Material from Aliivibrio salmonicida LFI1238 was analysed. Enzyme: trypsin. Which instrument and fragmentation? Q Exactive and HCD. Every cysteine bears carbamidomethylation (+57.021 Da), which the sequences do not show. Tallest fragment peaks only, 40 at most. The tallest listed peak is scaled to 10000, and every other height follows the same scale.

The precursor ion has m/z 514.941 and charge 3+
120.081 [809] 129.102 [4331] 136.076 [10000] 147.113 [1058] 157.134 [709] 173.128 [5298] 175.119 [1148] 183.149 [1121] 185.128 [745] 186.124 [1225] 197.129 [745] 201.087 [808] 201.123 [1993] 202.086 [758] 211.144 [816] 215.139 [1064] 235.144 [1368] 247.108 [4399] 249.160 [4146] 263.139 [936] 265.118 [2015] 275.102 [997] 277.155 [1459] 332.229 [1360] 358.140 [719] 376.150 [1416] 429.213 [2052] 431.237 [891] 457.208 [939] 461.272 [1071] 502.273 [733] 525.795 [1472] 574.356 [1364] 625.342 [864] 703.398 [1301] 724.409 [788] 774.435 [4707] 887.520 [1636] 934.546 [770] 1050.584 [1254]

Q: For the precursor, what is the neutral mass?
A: 1541.801 Da, obtained as 3 × (m/z − 1.00728).

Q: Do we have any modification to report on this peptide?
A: The answer is no.

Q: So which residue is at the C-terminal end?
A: Residue: lysine (K).

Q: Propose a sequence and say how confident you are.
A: EYTVYLAELEGKK, very strong, 99%

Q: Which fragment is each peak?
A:
y1	147.11
y3	332.23
y4	461.27
y5	574.36
y6	703.40
y7	774.44
y8	887.52
y9	1050.58
y9²⁺	525.80
y1-H2O	129.10
b2-H2O	275.10
b3-H2O	376.15
a2	265.12
int LA-CO	157.13
int TV-CO	173.13
int LA	185.13
int GK	186.12
int AE	201.09
int TV	201.12
int VY-CO	235.14
int YL-CO	249.16
int VY	263.14
int YL	277.16
Imm-Y	136.08